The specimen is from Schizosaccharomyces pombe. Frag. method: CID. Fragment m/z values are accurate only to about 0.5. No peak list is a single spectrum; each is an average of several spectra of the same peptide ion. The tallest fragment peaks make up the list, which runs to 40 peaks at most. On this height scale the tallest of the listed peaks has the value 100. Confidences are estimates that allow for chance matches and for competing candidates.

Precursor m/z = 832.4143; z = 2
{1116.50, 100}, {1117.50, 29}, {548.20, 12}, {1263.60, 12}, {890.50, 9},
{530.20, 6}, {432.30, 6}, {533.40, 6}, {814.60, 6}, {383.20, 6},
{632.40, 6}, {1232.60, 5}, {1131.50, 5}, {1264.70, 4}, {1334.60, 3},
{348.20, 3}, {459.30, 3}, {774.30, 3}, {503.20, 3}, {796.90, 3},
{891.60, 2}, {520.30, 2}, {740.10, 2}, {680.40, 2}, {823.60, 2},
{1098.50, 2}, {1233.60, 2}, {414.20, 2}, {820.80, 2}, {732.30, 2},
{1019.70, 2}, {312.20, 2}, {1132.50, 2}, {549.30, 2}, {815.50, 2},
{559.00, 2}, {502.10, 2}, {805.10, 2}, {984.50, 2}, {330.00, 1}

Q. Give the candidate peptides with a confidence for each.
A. {"EAEAFPEPLFTPSTK": 0.99}

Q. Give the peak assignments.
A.
1116.50	y10
1117.50	y10 iso1
548.20	b5
1263.60	y11
890.50	y8
530.20	b5-H2O
432.30	y4
533.40	y5
383.20	b4-H2O
632.40	y11²⁺
1232.60	b11
1131.50	b10
1264.70	y11 iso1
1334.60	y12
774.30	b7
891.60	y8 iso1
520.30	a5
680.40	y6
823.60	prec-H2O²⁺
1098.50	y10-H2O
1233.60	b11 iso1
414.20	y4-H2O
1132.50	b10 iso1
549.30	b5 iso1
984.50	b9

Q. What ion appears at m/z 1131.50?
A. The ion b10 gives the peak at m/z 1131.50; it corresponds to the first 10 residues (EAEAFPEPLF), charge 1+.

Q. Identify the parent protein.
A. Phosphoribosylaminoimidazole-succinocarboxamide synthase (ade7, Q9UUB4), residues 144 to 158.

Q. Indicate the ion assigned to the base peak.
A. That peak, m/z 1116.50, is y10: the last 10 residues (PEPLFTPSTK), charge 1+.